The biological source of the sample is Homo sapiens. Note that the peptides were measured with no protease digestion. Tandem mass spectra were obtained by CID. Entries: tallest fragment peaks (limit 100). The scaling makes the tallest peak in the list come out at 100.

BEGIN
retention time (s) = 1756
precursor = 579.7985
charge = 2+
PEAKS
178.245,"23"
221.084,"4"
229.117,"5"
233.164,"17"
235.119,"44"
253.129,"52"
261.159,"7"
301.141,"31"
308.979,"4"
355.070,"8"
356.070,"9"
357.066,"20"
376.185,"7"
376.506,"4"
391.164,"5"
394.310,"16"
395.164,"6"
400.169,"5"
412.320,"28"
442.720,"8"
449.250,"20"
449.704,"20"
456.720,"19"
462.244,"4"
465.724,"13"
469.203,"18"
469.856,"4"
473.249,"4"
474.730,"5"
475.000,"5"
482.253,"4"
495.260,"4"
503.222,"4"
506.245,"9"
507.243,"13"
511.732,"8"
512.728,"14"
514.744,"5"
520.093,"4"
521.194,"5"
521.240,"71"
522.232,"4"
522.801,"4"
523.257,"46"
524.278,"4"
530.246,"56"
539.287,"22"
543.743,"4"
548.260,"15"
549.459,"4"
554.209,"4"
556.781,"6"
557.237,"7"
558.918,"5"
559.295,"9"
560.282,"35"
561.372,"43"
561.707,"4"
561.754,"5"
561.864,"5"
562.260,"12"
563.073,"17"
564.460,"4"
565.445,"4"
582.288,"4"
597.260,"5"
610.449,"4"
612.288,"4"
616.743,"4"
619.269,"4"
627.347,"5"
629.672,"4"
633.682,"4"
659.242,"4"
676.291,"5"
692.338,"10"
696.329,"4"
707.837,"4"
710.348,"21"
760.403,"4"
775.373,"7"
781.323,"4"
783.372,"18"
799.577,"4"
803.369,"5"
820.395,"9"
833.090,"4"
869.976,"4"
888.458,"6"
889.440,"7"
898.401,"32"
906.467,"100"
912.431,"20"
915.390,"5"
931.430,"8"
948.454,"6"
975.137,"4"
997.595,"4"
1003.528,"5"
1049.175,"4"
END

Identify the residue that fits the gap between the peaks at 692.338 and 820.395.
Taking the difference yields 128.057, in agreement with glutamine (Q), residue mass 128.059.

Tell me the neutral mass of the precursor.
Neutral mass = 2 × (m/z − 1.00728) = 1157.582 Da.

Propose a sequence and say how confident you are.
{"LPQQDQPVPH": "99%"}

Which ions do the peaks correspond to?
253.129: y2 +PH, 449.250: y4 +PV, 692.338: y6 +DQ, 820.395: y7 +Q, 948.454: y8 +Q, 474.730: y8^2, 523.257: y9^2 +P, 582.288: b5, 710.348: b6 +Q, 906.467: b8 +PV, 1003.528: b9 +P, 235.119: y2-H2O, 560.282: y5-NH3, 803.369: y7-NH3, 931.430: y8-NH3, 465.724: y8-H2O^2, 514.744: y9-NH3^2, 888.458: b8-H2O, 889.440: b8-NH3, 469.203: internal PQQD, 597.260: internal PQQDQ
Further peaks fit a co-eluting peptide: FLDNERHEV [z=2] - 261.159: b2, 376.185: b3, 619.269: b5, 775.373: b6, 783.372: y6, 898.401: y7, 912.431: b7